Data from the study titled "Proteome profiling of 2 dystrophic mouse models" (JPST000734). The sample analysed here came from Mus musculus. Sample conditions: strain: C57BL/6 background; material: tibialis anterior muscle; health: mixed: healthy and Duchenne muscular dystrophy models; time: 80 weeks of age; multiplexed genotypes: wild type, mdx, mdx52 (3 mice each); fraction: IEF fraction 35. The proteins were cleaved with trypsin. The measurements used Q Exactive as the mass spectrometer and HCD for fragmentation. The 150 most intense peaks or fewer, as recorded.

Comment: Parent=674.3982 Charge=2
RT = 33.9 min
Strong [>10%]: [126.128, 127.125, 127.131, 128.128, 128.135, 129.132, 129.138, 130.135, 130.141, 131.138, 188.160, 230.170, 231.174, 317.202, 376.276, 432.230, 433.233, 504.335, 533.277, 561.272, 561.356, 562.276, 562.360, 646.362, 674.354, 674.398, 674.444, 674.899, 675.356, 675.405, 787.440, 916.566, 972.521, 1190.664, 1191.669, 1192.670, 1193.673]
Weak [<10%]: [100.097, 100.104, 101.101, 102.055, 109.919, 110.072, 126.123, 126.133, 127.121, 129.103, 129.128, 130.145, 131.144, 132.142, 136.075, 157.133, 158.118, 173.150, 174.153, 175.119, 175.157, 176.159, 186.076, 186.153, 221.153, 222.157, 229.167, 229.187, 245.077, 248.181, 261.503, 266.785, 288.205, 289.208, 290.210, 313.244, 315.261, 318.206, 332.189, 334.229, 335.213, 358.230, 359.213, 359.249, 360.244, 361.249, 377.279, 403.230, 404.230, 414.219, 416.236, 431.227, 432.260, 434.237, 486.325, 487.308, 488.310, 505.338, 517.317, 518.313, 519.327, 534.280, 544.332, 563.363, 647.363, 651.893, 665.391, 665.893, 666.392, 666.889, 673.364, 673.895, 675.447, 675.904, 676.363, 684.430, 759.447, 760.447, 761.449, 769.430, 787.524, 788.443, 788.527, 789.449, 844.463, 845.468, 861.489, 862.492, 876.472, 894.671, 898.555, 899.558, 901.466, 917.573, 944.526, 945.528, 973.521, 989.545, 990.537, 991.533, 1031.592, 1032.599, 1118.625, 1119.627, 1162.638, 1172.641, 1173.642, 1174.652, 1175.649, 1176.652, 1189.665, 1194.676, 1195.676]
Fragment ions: [(376.276, "y1 +K(+229.16)"), (504.335, "y2 +Q"), (561.356, "y3 +G"), (787.524, "y5 +LL"), (916.566, "y6 +E"), (1031.592, "y7 +D"), (317.202, "b1 +(+229.16)-S"), (432.230, "b2 +D"), (561.272, "b3 +E"), (787.440, "b5 +LL"), (844.463, "b6 +G"), (972.521, "b7 +Q"), (359.249, "y1-17"), (486.325, "y2-18"), (487.308, "y2-17"), (544.332, "y3-17"), (898.555, "y6-18"), (414.219, "b2-18"), (769.430, "b5-18"), (289.208, "a1"), (533.277, "a3"), (759.447, "a5"), (944.526, "a7"), (665.391, "parent-18(2+)"), (674.398, "parent(2+)"), (245.077, "int DE"), (102.055, "immonium E"), (230.170, "cleaved tag"), (126.123, "tag reporter"), (126.128, "tag reporter"), (126.133, "tag reporter"), (127.121, "tag reporter"), (127.125, "tag reporter"), (127.131, "tag reporter"), (128.128, "tag reporter"), (128.135, "tag reporter"), (129.128, "tag reporter"), (129.132, "tag reporter"), (129.138, "tag reporter"), (130.135, "tag reporter"), (130.141, "tag reporter"), (130.145, "tag reporter"), (131.138, "tag reporter"), (131.144, "tag reporter"), (132.142, "tag reporter iso1"), (231.174, "cleaved tag iso1"), (290.210, "a1 iso1"), (318.206, "b1 iso1"), (377.279, "y1 iso1"), (433.233, "b2 iso1"), (434.237, "b2 iso2"), (488.310, "y2-17 iso1"), (505.338, "y2 iso1"), (534.280, "a3 iso1"), (562.276, "b3 iso1"), (562.360, "y3 iso1"), (563.363, "y3 iso2"), (665.893, "parent-18(2+) iso1"), (666.392, "parent-18(2+) iso2"), (666.889, "parent-18(2+) iso3"), (674.899, "parent(2+) iso1"), (675.405, "parent(2+) iso2"), (675.904, "parent(2+) iso3"), (760.447, "a5 iso1"), (788.443, "b5 iso1"), (788.527, "y5 iso1"), (789.449, "b5 iso2"), (845.468, "b6 iso1"), (899.558, "y6-18 iso1"), (917.573, "y6 iso1"), (945.528, "a7 iso1"), (973.521, "b7 iso1"), (1032.599, "y7 iso1")]
Peptide candidates:
1. (+229.16)-SDELLGQK(+229.16) 0.75